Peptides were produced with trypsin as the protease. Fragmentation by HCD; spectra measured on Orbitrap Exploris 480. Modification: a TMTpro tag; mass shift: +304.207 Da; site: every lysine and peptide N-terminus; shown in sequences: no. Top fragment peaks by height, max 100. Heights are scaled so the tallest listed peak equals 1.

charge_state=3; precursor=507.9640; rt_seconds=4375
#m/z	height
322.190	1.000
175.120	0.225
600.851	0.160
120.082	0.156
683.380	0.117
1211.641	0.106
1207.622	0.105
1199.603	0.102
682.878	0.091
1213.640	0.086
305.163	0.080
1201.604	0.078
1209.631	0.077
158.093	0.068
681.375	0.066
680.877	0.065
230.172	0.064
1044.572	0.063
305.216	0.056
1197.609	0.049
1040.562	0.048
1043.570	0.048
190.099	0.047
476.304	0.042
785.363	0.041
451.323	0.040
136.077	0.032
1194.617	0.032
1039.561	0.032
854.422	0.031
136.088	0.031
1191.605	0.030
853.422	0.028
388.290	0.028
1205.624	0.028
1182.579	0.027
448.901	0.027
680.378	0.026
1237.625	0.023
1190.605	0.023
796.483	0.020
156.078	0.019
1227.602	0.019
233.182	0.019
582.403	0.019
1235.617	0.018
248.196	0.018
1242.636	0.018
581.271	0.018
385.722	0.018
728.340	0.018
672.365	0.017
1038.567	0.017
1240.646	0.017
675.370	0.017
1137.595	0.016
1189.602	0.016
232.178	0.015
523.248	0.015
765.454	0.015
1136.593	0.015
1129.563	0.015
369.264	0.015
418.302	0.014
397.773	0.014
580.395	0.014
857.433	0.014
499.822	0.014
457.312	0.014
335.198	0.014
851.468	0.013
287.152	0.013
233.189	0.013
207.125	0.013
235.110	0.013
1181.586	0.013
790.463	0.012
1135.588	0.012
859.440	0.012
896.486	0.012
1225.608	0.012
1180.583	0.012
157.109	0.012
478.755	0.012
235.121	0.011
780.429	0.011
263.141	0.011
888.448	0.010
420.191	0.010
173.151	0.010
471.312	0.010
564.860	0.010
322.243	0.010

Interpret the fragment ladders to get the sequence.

The precursor ion (m/z 507.9640, charge 3+) has a neutral mass of 1520.870 Da.

Here is the y series, read from the C-terminus and starting from water plus a proton (19.018):
y1 175.120: +156.102 = R
y2 322.190: +147.070 = F
y ion 581.271: +259.081 = perhaps M + Q (order unknown)
y ion 728.340: +147.069 = F
y ion 785.363: +57.023 = G
MH+ - last y ion: 736.51 = K(+304.21) with the terminal +304.21

Reading, N- to C-terminus: KGF{259.081}FR (unresolved stretches are given as masses).

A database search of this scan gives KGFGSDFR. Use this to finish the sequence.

259.081: GSD, 259.080 by calculation
Its calculated mass is 1520.860 Da, and the precursor gives 1520.870.

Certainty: 0.98
Explained peaks: 120.08 -> imm. F; 157.11 -> y1-H2O; 158.09 -> y1-NH3; 175.12 -> y1; 305.16 -> y2-NH3; 305.22 -> intact tag; 322.19 -> y2; 369.26 -> b1^2; 397.77 -> b2^2; 420.19 -> y3-NH3; 471.31 -> b3^2; 499.82 -> b4^2; 581.27 -> y5; 600.85 -> b6^2; 728.34 -> y6; 785.36 -> y7